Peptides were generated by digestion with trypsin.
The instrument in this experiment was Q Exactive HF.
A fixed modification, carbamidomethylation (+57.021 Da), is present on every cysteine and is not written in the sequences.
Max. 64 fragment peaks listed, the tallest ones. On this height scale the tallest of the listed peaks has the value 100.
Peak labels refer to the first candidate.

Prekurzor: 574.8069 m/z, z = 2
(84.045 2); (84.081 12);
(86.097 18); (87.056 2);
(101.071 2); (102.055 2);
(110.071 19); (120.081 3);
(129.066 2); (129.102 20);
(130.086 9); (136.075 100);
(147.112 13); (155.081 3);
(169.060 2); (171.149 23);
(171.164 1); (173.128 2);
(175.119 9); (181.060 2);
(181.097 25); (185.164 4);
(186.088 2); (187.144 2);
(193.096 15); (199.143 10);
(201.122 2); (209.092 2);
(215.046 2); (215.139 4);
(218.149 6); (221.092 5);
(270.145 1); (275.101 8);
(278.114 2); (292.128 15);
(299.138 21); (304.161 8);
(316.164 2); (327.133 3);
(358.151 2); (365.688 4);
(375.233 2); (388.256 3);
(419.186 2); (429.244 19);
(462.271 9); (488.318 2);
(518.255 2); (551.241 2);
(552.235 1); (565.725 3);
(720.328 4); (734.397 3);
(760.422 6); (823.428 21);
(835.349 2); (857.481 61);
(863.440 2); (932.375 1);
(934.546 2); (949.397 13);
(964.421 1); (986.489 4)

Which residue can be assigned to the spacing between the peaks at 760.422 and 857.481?
The gap comes to 97.059. The residue that fits is proline (P), residue mass 97.053.

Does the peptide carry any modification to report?
No modifications to list.

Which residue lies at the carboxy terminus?
Arginine, i.e. R.

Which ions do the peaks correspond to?
175.12: y1 +R, 375.23: y3 +TV, 488.32: y4 +I, 760.42: y7 +GSQ, 857.48: y8 +P, 429.24: y8 2+, 292.13: b2 +YQ, 275.10: b2-NH3, 155.08: int. PG, 173.13: int. TV-CO, 187.14: int. IT-CO, 201.12: int. TV, 215.14: int. IT, 84.05: Q-NH3 immonium, 86.10: L/I immonium, 101.07: Q immonium, 136.08: Y immonium

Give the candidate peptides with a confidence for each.
YQPGSQITVR
Probability: 0.99
Not ruled out: none in contention